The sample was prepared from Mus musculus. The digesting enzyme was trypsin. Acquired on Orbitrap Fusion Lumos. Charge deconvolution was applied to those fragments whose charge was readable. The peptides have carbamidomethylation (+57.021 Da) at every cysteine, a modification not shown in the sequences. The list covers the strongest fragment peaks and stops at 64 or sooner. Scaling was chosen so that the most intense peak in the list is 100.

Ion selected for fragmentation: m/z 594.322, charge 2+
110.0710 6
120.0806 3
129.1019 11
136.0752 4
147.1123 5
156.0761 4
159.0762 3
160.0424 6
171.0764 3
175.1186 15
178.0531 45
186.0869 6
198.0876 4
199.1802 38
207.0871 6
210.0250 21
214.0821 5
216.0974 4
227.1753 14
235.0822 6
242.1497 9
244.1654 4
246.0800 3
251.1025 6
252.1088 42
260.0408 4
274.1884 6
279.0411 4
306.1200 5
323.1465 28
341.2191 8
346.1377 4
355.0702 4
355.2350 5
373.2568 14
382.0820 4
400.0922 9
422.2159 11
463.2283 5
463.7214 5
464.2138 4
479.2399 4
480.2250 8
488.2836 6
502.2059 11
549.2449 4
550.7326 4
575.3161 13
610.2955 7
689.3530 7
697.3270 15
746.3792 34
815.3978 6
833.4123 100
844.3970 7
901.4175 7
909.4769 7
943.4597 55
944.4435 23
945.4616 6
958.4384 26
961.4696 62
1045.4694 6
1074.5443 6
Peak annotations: 175.1186 [y1]; 274.1884 [y2]; 373.2568 [y3]; 488.2836 [y4]; 575.3161 [y5]; 689.3530 [y6]; 746.3792 [y7]; 833.4123 [y8]; 961.4696 [y9]; 1074.5443 [y10]; 227.1753 [b2]; 355.2350 [b3]; 815.3978 [b8]; 943.4597 [y9-H2O]; 944.4435 [y9-NH3]; 199.1802 [a2]; 198.0876 [int QS-H2O]; 216.0974 [int QS]; 242.1497 [int LQ]; 346.1377 [int SGNS]
Peptide candidates:
  LLQSGNSDVVR, 99%
Mods: none; Backbone bonds with an ion: 10 of 10; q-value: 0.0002; Measured neutral mass: 1186.629 Da